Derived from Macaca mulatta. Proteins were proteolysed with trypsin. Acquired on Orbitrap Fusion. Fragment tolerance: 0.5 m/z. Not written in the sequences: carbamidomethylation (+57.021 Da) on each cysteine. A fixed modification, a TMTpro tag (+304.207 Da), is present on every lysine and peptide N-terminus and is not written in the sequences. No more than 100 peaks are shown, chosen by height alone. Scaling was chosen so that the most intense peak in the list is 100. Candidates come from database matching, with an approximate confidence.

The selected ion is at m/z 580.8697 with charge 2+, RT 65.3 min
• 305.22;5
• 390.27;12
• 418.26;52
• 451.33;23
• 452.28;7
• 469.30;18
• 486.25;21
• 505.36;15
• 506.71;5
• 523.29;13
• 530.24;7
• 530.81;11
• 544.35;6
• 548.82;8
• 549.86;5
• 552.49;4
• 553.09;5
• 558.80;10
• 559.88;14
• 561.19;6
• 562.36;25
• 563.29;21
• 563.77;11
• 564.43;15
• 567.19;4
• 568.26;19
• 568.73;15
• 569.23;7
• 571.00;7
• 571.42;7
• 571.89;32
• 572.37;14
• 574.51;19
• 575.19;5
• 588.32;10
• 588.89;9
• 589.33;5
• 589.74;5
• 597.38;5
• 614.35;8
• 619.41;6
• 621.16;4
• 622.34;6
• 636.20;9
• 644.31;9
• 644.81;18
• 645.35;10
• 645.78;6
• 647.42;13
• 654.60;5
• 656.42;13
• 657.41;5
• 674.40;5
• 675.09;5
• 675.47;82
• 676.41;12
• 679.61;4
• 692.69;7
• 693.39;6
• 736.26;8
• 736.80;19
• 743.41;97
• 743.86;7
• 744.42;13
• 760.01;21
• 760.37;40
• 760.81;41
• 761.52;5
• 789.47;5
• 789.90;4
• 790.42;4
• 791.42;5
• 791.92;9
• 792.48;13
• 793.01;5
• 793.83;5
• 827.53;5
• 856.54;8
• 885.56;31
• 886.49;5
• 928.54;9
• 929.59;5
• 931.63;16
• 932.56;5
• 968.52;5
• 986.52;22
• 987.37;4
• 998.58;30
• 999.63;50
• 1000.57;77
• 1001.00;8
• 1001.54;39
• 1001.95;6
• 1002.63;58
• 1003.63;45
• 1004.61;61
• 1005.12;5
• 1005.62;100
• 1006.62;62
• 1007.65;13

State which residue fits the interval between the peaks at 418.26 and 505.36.
Here the gap is 87.10, a match for serine (S) with its residue mass of 87.03.

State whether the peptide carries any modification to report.
Nope.

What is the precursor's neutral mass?
From (m/z − 1.00728) × 2 we get 1159.725 Da.

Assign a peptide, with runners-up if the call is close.
ISGLPITR - almost certain, 99%

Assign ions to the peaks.
390.27,a1
418.26,b1
469.30,y4-17
486.25,y4
505.36,b2
544.35,b3-18
562.36,b3
571.89,parent-18^2
647.42,a4
656.42,y6
675.47,b4
676.41,b4+i
743.41,y7
885.56,b6
886.49,b6+i
968.52,b7-18
986.52,b7
987.37,b7+i

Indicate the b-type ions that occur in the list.
b1, b2, b3, b4, b6 and b7.

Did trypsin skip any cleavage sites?
No site was missed.

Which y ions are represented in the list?
y4, y6 and y7.